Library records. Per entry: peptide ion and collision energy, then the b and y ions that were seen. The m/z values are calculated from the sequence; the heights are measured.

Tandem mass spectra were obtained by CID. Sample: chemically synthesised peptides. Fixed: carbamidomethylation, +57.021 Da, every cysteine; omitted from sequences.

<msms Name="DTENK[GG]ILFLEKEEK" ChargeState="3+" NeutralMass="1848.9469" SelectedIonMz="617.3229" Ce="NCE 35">
<peak_mz>217.082 276.155 388.213 405.198 461.748 464.740 518.290 533.293 538.275 574.832 594.817 662.336 695.901 702.305 723.385 752.922 775.420 787.907 815.389 817.443 852.428 867.967 922.488 928.473 1035.572 1075.542 1317.668</peak_mz>
<rel>74 407 148 74 333 37 296 222 37 222 37 370 333 111 37 703 370 629 222 999 222 37 444 148 148 74 37</rel>
<ion>"b2" "y2" "y6++" "y3" "y7++" "b7++" "y8++" "y4" "b8++" "y9++" "b9++" "y5" "y10++" "b5" "b11++" "y11++" "y6" "b12++" "b6" "y12++" "b13++" "y13++" "y7" "b7" "y8" "b8" "b10"</ion>
</msms>

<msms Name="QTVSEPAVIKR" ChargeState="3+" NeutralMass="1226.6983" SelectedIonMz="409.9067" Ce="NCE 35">
<peak_mz>293.705 342.232 450.269 499.803</peak_mz>
<rel>190 666 999 333</rel>
<ion>"y5++" "y6++" "y8++" "y9++"</ion>
</msms>

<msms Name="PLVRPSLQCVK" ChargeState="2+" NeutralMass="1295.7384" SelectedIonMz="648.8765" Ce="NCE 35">
<peak_mz>211.144 310.213 406.212 446.274 466.314 526.289 534.270 543.808 575.824 600.350 763.482 831.439 891.541 1051.572 1086.609 1150.640</peak_mz>
<rel>894 894 158 210 368 631 105 999 158 210 263 315 683 263 53 473</rel>
<ion>"b2" "b3" "y3" "b8++" "b4" "b9++" "y4" "y9++" "b10++" "y10++" "b7" "y7" "b8" "b9" "y9" "b10"</ion>
</msms>

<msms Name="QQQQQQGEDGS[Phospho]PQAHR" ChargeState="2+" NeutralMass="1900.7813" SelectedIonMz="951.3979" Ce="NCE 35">
<peak_mz>312.178 383.215 385.183 608.326 631.252 641.300 775.325 823.339 832.346 864.342 1070.450 1127.471 1133.437 1261.496 1294.470 1389.554 1519.581 1590.618 1727.677</peak_mz>
<rel>90 50 50 999 10 30 40 30 799 60 100 10 220 20 10 20 30 20 20</rel>
<ion>"y2" "y3" "b3" "y5" "y11++" "b5" "y6" "y14++" "y7" "b15++" "b9" "b10" "y10" "y11" "b11" "y12" "b13" "b14" "b15"</ion>
</msms>

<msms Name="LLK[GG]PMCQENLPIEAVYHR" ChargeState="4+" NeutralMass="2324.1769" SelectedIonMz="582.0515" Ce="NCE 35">
<peak_mz>227.175 349.207 429.222 469.313 475.241 490.256 493.252 543.600 549.309 557.773 566.366 574.310 606.330 614.794 619.631 645.347 670.852 671.336 697.407 700.344 734.881 738.038 774.389 814.896 857.437 984.526 985.496</peak_mz>
<rel>40 10 40 160 20 30 90 80 40 40 30 20 160 50 609 10 70 130 30 999 80 90 20 10 10 10 10</rel>
<ion>"b2" "b5++" "b6++" "b3" "y3" "y12+++" "b7++" "y13+++" "y9++" "b8++" "b4" "y4" "y10++" "b9++" "y15+++" "y5" "y11++" "b10++" "b5" "y16+++" "y12++" "y17+++" "y6" "y13++" "b6" "y8" "b7"</ion>
</msms>